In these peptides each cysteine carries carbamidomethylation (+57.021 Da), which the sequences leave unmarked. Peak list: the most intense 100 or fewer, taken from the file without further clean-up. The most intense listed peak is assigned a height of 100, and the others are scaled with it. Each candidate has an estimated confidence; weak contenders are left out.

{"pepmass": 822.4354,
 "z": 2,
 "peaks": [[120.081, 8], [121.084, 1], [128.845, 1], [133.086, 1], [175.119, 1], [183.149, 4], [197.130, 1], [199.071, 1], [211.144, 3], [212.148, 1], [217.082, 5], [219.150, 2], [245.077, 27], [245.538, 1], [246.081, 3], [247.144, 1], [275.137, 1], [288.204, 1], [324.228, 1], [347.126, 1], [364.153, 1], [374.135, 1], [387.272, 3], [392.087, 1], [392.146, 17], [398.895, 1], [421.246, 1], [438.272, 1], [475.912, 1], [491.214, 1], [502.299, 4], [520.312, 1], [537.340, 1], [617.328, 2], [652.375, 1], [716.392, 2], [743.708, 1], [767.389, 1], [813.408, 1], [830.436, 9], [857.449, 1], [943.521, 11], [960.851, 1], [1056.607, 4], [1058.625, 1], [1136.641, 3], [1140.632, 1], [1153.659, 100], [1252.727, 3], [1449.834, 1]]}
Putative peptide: DEFVPLLNVDDVLR (confident)
Mods: none
Explained intensity: 97%
Backbone bonds with an ion: 12 of 13
Precursor neutral mass: 1642.856 Da
Residues the ladder does not order: D1-E2
Fragment assignments: 175.119 -> y1, 288.204 -> y2, 387.272 -> y3, 502.299 -> y4, 617.328 -> y5, 716.392 -> y6, 830.436 -> y7, 943.521 -> y8, 1056.607 -> y9, 1153.659 -> y10, 1252.727 -> y11, 245.077 -> b2, 392.146 -> b3, 491.214 -> b4, 813.408 -> y7-NH3, 1136.641 -> y10-NH3, 374.135 -> b3-H2O, 217.082 -> a2, 364.153 -> a3, 183.149 -> PL-CO internal, 197.130 -> VP internal, 211.144 -> PL internal, 219.150 -> FV-CO internal, 247.144 -> FV internal, 324.228 -> PLL internal, 438.272 -> PLLN internal, 537.340 -> PLLNV internal, 120.081 -> imm F, 121.084 -> imm F+i, 212.148 -> PL internal+i, 246.081 -> b2+i

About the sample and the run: The study's record names Spodoptera frugiperda and Trichoplusia ni. Conditions of this sample: strain: High Five; material: cells; extract: tryptic peptides, high pH reversed-phase prefractionated; method: MaxQuant Andromeda peak list, HCD FTMS. Enzymatic digestion was performed using trypsin. These are deconvoluted peaks, so an ion of higher charge, the precursor included, can appear at its 1+ m/z.